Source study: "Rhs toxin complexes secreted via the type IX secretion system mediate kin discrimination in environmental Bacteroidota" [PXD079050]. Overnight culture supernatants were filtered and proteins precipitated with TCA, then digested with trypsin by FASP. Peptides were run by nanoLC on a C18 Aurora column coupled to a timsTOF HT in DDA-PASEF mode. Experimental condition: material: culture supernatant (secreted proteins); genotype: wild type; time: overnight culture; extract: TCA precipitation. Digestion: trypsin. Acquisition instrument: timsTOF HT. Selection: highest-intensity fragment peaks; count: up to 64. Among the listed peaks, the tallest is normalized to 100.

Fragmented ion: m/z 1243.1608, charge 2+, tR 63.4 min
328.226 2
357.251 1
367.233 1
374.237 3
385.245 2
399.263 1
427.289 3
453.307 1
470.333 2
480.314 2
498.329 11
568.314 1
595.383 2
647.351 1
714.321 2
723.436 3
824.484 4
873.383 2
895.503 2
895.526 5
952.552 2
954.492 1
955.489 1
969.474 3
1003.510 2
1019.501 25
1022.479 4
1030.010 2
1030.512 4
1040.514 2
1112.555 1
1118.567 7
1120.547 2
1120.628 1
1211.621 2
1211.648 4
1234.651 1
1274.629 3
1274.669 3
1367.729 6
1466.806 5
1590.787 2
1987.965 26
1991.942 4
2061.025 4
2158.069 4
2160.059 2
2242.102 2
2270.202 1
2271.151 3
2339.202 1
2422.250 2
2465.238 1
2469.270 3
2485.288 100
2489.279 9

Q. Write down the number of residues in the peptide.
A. The peptide has 23 residues.

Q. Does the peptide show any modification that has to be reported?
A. Yes, the peptide carries carbamidomethylation on C11, oxidation on M17 and carbamidomethylation on C19.

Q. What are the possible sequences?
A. TLIVAPQTAGC[+57.0215]VGVVPM[+15.9949]QC[+57.0215]LQVK (99%)

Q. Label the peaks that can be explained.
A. 2485.288 -> parent | 1987.965 -> y18 | 1019.501 -> y8 | 498.329 -> b5 | 1118.567 -> y9 | 1367.729 -> b14 | 1466.806 -> b15 | 895.526 -> b9 | 824.484 -> b8 | 1211.648 -> b12 | 1030.512 -> y19^2+ iso1 | 2158.069 -> y20 | 1274.669 -> y11 | 2271.151 -> y21 | 374.237 -> y3 | 427.289 -> b4 | 723.436 -> b7 | 1030.010 -> y19^2+ | 470.333 -> a5 | 1590.787 -> y14 | 480.314 -> b5-H2O | 952.552 -> b10 | 328.226 -> b3 | 595.383 -> b6 | 2339.202 -> b22 | 647.351 -> y5 | 1112.555 -> b11 | 1234.651 -> parent-NH3^2+

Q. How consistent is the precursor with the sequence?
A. A theoretical m/z of 1243.1524 puts the error at +6.8 ppm.

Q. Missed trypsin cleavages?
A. None.

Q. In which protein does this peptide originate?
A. DUF4377 domain-containing protein (D1632_09285, A0A3M7LDV6), residues 41 to 63.

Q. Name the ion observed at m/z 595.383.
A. The peak at m/z 595.383 is b6: the first 6 residues (TLIVAP), charge 1+.